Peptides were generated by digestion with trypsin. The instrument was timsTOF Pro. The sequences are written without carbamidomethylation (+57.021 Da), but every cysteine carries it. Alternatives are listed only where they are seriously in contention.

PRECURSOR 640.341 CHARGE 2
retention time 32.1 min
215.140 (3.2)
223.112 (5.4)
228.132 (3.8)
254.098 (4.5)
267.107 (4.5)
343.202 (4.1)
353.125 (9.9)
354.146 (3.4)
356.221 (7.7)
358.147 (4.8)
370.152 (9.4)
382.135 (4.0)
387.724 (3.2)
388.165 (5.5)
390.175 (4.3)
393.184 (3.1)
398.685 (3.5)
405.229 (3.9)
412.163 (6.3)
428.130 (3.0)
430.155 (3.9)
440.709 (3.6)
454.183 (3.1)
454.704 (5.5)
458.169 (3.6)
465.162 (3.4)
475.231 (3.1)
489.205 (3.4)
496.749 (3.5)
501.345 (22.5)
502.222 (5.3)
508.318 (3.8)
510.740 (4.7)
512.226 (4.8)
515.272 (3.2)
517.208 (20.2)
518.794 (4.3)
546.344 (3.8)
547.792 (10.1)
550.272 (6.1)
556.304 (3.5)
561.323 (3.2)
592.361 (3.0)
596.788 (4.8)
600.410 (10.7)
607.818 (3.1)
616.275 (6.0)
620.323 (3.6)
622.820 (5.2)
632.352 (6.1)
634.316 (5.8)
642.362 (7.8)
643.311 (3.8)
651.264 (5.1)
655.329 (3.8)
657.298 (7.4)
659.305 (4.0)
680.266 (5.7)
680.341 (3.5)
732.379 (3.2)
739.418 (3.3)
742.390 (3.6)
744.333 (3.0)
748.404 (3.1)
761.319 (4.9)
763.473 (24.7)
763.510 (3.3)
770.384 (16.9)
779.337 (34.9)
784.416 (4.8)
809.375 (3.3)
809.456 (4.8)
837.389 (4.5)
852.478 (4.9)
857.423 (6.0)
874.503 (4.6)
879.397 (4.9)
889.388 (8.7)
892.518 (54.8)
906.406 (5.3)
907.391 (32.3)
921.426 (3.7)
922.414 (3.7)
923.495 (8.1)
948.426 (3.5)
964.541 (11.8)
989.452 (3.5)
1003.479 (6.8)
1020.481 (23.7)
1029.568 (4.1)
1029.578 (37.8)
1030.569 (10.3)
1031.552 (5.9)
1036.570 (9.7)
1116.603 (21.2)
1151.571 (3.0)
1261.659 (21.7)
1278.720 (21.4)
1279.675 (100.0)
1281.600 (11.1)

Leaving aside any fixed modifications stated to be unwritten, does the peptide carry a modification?
No modification to report.

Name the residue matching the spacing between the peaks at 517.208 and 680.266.
The residue matching the gap of 163.058 is tyrosine (Y), residue mass 163.063.

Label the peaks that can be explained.
501.345 is y4; 600.410 is y5 +V; 763.473 is y6 +Y; 892.518 is y7 +E; 1029.568 is y8 +H; 1116.603 is y9 +S; 388.165 is b3 +YSH; 517.208 is b4 +E; 680.266 is b5 +Y; 779.337 is b6 +V; 390.175 is b6(2+); 907.391 is b7 +Q; 1020.481 is b8 +L; 510.740 is b8(2+); 874.503 is y7-H2O; 370.152 is b3-H2O; 761.319 is b6-H2O; 889.388 is b7-H2O; 502.222 is b8-NH3(2+); 879.397 is a7; 1279.675 is prec

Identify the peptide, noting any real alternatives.
YSHEYVQLLK
Conf.: very strong, 99%

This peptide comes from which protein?
UBR-type domain-containing protein (EDS130_LOCUS17838, A0A814L2P8, Adineta ricciae), residues 3869 to 3878 (other genes whose proteins hold it: 2).

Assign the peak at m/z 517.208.
The identity of the m/z 517.208 peak is b4: the first 4 residues (YSHE), charge 1+.